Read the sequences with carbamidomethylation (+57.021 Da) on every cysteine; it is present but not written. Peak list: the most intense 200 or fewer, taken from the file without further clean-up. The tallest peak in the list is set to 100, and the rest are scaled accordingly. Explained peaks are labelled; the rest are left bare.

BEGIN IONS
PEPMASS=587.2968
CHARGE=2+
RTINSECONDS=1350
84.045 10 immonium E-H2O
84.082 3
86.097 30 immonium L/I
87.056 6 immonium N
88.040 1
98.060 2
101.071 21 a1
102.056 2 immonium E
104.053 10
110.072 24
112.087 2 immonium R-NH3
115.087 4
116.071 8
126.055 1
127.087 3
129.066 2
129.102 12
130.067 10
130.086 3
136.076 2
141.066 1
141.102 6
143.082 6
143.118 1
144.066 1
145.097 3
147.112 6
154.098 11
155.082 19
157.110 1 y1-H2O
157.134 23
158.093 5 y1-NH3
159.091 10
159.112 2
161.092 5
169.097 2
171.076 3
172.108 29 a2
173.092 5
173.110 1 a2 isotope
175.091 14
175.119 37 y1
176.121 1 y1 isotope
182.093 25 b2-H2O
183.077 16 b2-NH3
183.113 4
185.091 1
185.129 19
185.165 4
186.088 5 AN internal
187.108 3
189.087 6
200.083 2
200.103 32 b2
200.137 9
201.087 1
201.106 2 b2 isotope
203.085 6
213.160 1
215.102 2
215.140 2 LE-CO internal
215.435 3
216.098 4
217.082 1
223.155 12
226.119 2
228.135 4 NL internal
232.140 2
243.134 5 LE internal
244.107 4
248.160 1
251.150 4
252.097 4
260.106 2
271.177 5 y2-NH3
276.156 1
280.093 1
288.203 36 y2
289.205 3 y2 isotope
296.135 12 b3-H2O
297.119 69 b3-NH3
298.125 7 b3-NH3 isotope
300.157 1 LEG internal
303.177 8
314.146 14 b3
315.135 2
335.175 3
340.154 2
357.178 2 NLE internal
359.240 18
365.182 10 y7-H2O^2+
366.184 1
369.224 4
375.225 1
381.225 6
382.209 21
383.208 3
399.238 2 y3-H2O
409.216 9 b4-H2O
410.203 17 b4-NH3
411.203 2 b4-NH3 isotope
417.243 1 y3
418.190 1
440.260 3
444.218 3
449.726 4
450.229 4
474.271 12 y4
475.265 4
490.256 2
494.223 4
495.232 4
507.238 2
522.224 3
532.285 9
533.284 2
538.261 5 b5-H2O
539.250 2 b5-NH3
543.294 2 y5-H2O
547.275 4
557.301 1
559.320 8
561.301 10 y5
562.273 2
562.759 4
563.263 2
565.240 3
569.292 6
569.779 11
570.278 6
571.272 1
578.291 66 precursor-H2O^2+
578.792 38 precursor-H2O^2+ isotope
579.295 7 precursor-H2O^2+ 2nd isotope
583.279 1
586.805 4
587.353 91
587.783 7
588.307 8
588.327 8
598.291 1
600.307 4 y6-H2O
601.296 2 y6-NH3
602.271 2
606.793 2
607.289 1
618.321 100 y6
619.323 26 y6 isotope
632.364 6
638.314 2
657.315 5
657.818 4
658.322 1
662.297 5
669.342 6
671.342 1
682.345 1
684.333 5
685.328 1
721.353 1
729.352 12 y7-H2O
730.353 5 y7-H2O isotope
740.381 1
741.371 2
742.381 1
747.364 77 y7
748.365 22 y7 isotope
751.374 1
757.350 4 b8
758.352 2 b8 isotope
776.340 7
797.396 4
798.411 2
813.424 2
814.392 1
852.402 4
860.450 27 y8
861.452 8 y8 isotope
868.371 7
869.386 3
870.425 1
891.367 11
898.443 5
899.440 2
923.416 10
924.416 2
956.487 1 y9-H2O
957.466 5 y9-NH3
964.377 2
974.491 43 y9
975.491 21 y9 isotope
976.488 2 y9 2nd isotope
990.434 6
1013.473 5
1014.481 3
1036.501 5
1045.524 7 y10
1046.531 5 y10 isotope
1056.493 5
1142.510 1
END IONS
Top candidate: QANLEGSGEIR
Probability correct: 99%
Other possibilities: none
Modified residues: none
Theoretical neutral mass: 1172.5786 Da
Cleavages seen: 10 of 10
From protein: Type II/type IV pathway secretion protein (FRAAL1319, Q0RR43)
Location: 247-257
Measured neutral mass: 1172.579 Da
Further peaks fit a co-eluting peptide: ALVDNDGDVEK, 2+, precursor 587.78. Ions: y1 147.11, b2 185.13, y2 276.16, y3 375.23, y5 547.28, y6 662.30, y7 776.34, y8 891.37, y9 990.43

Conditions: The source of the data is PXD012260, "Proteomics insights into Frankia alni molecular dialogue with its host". The sample comes from Frankia alni ACN14a. Peptides were produced with trypsin as the protease. The instrument in this experiment was Q Exactive.